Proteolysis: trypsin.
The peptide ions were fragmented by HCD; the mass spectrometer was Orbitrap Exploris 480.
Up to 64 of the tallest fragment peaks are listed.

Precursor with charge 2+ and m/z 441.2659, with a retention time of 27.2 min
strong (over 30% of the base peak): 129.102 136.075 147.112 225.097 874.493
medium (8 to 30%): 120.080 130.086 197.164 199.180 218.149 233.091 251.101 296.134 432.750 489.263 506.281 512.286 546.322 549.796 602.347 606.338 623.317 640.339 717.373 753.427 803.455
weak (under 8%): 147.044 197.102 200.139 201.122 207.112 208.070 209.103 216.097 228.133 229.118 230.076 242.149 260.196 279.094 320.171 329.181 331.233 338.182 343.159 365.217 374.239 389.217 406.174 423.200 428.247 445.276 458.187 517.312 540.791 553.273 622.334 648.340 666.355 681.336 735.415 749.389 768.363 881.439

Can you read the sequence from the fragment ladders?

Neutral precursor mass: 880.517 Da, from m/z 441.2659 at charge 2+.

y ions read from the C-terminal end; the starting point is water plus a proton (19.018):
y1 147.112: +128.094 = K
y2 218.149: +71.037 = A
y3 365.217: +147.068 = F
y4 512.286: +147.069 = F
y5 640.339: +128.053 = Q
y6 753.427: +113.088 = L/I
From the last y ion up to MH+: 128.10 = K

In the b series, reading runs from the N-terminus and begins at a proton (1.007):
b? 517.312: +516.305 = an unassigned stretch
b? 735.415: +218.103 = a gap, perhaps A + F
Mass difference, last b ion to MH+ minus H2O: 128.10 = K

Peptide: KIQFFAK | calculated mass: 880.517 Da. These steps cannot tell L from I.

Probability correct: 0.99
Marked peaks:
y1-H2O	129.10
y1	147.11
y1-NH3	130.09
y2	218.15
y6	753.43
F immonium	120.08
y5	640.34
parent-NH3++	432.75
y5-NH3	623.32
y4	512.29
y2-H2O	200.14
y3	365.22
y2-NH3	201.12
IQF internal	389.22
QFF internal	423.20
b6	735.42
b4	517.31